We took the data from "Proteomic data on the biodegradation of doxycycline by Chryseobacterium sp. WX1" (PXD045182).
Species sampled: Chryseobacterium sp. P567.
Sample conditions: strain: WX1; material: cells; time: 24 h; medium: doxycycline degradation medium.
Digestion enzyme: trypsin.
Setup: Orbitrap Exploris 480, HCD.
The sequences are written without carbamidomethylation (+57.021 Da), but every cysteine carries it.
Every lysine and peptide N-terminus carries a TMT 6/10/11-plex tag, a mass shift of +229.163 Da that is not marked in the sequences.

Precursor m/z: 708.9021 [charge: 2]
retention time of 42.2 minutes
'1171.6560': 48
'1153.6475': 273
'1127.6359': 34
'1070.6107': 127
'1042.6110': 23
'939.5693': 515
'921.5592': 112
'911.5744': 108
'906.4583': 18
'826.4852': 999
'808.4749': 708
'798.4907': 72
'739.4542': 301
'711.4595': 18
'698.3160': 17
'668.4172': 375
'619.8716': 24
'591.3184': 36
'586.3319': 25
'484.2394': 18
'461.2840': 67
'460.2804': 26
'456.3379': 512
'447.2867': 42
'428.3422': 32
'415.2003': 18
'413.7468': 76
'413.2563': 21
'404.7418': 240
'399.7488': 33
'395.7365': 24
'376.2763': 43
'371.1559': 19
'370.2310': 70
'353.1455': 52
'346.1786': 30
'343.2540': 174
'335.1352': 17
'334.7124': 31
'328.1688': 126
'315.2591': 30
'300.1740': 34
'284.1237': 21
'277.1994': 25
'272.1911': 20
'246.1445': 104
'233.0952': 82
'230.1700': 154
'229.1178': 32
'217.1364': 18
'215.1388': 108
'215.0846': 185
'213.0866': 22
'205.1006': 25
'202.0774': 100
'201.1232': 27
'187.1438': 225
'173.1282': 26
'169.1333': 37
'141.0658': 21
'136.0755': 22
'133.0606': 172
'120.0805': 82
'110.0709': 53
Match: LLPDASLMTIN [very strong, 99%]
Modifications: only the fixed ones | Chemical formula: C60[13C]4H110N13[15N]O19S | Calculated monoisotopic mass: 1415.7897 Da | Matched intensity: 82% | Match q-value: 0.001 | Measured neutral mass: 1415.790 Da | Peptide ends: one end was not made by the enzyme
Assigned peaks: y1 = 133.06, y2 = 246.14, y5 = 591.32, b1 = 343.25, b2 = 456.34, b4 = 668.42, b5 = 739.45, b6 = 826.49, b7 = 939.57, b8 = 1070.61, b9 = 1171.66, y2-NH3 = 229.12, b6-H2O = 808.47, b7-H2O = 921.56, b9-H2O = 1153.65, a1 = 315.26, a2 = 428.34, a5 = 711.46, a6 = 798.49, a7 = 911.57, a8 = 1042.61, internal SL-CO = 173.13, internal TI-CO = 187.14, internal SL = 201.12, internal MT-CO = 205.10, internal PD = 213.09, internal MT-H2O = 215.08, internal TI = 215.14, internal MT = 233.10, internal PDA = 284.12, internal LMT-H2O = 328.17, internal LMT = 346.18, internal PDAS = 371.16, internal PDASL = 484.24, intact tag = 230.17